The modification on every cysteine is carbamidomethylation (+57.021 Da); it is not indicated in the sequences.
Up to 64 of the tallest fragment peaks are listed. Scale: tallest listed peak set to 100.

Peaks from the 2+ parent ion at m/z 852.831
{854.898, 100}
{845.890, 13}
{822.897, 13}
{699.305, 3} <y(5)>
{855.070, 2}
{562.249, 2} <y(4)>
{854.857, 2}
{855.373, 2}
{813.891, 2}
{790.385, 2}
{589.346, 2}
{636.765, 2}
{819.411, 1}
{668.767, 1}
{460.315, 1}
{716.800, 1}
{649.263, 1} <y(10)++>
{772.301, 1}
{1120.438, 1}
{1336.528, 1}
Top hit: YEN[Deamidated]GCAYFHEEER (fair)
Measured neutral mass: 1703.647 Da

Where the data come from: The sample was obtained from Homo sapiens. Sample conditions: material: esophagogastric junction tissue. The peptides come from proteins digested with trypsin. MS/MS acquired on autoflex.